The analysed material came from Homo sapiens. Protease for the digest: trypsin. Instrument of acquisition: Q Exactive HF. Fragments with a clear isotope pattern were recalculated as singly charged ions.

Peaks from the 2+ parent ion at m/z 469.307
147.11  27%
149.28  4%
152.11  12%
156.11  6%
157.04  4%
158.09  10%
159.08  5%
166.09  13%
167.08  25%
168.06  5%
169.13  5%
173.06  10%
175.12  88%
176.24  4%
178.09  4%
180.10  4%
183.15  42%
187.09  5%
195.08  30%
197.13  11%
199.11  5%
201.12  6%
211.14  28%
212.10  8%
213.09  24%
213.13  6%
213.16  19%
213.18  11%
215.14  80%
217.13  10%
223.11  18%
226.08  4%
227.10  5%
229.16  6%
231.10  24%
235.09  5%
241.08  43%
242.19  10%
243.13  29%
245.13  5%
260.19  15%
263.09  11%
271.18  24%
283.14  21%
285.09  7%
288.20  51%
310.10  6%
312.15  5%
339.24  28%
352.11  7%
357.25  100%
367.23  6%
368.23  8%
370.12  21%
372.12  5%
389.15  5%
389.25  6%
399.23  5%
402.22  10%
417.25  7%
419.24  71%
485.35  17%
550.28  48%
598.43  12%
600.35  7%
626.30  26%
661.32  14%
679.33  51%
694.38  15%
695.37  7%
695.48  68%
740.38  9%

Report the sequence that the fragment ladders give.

The uncharged mass of the precursor at m/z 469.307 (2+) is 936.599 Da.

Take water plus a proton (19.018) as the start and read the y series from the C-terminus:
y1 147.11: +128.09 = K
y2 260.19: +113.08 = L/I
y3 357.25: +97.06 = P
y4 485.35: +128.10 = K
y5 598.43: +113.08 = L/I
y6 695.48: +97.05 = P
MH+ minus the last y ion: 242.13 = a gap that may be E + L/I, or K + N (this step gives no order)

Sequence with mass gaps: [242.13]PLKPLK. Each L may be isoleucine.

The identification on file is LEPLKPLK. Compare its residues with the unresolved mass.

Gap 242.13 -> LE (242.127)
Whole peptide: calculated 936.601 Da, measured 936.599.

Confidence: high
Ion assignments: [(357.25, "y3"), (215.14, "a2"), (695.48, "y6"), (243.13, "b2"), (339.24, "y3-H2O"), (147.11, "y1"), (485.35, "y4"), (260.19, "y2"), (598.43, "y5"), (242.19, "y2-H2O")]